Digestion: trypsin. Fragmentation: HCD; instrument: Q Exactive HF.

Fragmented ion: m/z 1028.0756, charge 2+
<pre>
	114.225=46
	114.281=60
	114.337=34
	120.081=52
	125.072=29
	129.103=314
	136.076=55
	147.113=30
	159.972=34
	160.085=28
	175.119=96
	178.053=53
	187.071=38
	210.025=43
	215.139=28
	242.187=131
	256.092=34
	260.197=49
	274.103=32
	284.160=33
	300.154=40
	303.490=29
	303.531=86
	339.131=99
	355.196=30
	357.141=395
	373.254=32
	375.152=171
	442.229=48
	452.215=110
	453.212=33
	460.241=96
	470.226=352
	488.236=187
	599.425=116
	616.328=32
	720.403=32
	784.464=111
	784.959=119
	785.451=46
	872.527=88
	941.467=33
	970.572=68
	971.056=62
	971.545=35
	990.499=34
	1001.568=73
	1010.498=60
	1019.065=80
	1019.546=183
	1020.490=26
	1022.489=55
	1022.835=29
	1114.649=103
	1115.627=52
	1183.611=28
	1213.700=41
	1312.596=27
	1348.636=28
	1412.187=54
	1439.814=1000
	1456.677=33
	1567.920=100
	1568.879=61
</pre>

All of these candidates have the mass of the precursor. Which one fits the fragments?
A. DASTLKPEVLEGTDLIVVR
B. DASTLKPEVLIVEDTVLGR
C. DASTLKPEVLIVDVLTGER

DASTLKPEVLEGTDLIVVR, choice A.

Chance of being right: 0.99
Peak labels:
y1: 175.119
y3: 373.254
y5: 599.425
y8: 872.527
y9: 1001.568
y10: 1114.649
y11: 1213.700
y13: 1439.814
y13²⁺: 720.403
y14: 1567.920
y14²⁺: 784.464
y18²⁺: 970.572
b2: 187.071
b3: 274.103
b4: 375.152
b5: 488.236
b6: 616.328
b11: 1183.611
b3-H2O: 256.092
b4-H2O: 357.141
b5-H2O: 470.226
a5: 460.241
prec-H2O²⁺: 1019.065
prec-NH3²⁺: 1019.546
internal TL: 215.139
internal LK: 242.187
internal LEG: 300.154
internal KPE: 355.196
y14²⁺ 13C: 784.959